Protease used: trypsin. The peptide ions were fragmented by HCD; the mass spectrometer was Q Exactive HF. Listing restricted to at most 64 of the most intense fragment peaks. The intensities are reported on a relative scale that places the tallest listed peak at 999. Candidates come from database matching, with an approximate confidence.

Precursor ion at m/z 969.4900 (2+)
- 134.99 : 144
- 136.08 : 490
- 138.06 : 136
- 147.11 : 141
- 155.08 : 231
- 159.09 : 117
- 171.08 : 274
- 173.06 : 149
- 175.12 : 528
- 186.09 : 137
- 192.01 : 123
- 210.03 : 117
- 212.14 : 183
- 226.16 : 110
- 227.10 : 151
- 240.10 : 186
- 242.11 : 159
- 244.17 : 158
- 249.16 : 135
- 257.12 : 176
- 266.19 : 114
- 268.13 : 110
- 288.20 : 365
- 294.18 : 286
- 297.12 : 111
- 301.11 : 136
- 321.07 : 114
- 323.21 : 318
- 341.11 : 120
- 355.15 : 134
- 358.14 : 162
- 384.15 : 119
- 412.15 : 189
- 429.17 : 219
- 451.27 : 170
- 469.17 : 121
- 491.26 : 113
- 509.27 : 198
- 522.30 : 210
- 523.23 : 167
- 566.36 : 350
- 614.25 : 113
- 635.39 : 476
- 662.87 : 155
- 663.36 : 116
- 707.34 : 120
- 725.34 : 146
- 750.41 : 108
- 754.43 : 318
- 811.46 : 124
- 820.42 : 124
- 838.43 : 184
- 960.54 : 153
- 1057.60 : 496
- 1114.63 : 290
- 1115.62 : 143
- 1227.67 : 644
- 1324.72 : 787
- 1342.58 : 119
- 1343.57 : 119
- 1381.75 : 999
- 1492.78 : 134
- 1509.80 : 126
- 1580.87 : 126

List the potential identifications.
1. GDQGAQGPP[Oxidation]GPPLDLAYLR | 90%

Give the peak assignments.
- immonium Y, 136.08
- GP internal, 155.08
- P[Oxidation]G internal, 171.08
- b2+, 173.06
- y1+, 175.12
- QG internal, 186.09
- QGA internal, 257.12
- GPP[Oxidation] internal, 268.13
- y2+, 288.20
- b3+, 301.11
- b4-NH3+, 341.11
- b4+, 358.14
- b5-NH3+, 412.15
- b5+, 429.17
- y3+, 451.27
- y4+, 522.30
- b7+, 614.25
- y5+, 635.39
- y12++, 662.87
- y6+, 750.41
- y8+, 960.54
- y9+, 1057.60
- y10+, 1114.63
- y11+, 1227.67
- y12+, 1324.72
- y13+, 1381.75
- y14-NH3+, 1492.78
- y14+, 1509.80